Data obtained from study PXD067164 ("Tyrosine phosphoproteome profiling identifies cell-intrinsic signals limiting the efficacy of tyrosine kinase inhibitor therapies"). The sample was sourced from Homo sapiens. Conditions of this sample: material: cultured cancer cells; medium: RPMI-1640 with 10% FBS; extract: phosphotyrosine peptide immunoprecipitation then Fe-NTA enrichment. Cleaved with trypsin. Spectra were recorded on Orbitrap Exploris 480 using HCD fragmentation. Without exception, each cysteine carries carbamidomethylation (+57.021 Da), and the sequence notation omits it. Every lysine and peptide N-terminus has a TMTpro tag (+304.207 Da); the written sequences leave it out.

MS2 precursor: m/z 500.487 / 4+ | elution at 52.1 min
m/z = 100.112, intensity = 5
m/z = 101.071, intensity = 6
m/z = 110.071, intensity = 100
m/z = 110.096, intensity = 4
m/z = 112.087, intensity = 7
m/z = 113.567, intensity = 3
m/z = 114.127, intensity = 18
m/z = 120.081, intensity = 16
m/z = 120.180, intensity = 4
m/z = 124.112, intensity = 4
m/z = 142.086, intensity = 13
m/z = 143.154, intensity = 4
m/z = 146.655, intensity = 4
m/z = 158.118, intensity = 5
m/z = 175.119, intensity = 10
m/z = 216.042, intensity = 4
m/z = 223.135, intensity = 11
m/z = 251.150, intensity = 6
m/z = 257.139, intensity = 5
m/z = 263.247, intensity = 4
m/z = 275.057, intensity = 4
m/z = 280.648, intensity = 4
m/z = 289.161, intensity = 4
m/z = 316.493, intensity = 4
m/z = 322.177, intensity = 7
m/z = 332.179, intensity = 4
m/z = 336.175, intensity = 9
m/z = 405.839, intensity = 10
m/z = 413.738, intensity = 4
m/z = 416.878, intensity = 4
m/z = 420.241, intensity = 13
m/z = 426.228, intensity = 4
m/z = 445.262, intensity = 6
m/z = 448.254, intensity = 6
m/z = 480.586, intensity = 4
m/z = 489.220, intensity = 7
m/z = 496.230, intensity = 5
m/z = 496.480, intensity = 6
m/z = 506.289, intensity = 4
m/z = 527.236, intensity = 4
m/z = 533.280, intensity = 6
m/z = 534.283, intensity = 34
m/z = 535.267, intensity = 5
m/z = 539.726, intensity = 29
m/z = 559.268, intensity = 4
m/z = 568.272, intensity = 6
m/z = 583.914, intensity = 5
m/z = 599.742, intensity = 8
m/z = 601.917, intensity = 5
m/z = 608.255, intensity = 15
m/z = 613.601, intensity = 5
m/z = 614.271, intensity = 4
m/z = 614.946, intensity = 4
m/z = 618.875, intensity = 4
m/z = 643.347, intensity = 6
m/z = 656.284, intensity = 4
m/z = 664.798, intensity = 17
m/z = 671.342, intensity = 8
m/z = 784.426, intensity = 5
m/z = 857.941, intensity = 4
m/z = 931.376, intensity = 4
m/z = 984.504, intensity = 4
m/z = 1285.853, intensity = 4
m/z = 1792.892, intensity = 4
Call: DNHLHFY(ph)QDRNR
Certainty: 99%
Theoretical neutral mass: 1997.9182 Da
Protein: Actin filament-associated protein 1-like 2 (AFAP1L2, Q8N4X5)
Species: Homo sapiens
Neutral mass: 1997.919 Da
Order not shown by the fragments: Y7-Q8
Interpreted peaks: 101.071 [immonium Q], 110.071 [immonium H], 112.087 [immonium R-17], 120.081 [immonium F], 175.119 [y1], 216.042 [immonium Y(ph)], 223.135 [y3(2+)], 251.150 [internal-HL], 280.648 [y4(2+)], 289.161 [y2], 336.175 [b3(2+)], 405.839 [y8(3+)], 420.241 [b1], 445.262 [y3], 489.220 [y10(3+)], 496.230 [p-17(4+)], 496.480 [p-17(4+) isotope], 506.289 [a2], 527.236 [y11(3+)], 534.283 [b2], 539.726 [y7(2+)], 599.742 [y8-17(2+)], 608.255 [y8(2+)], 643.347 [a3], 664.798 [y9(2+)], 671.342 [b3], 784.426 [b4], 931.376 [y6]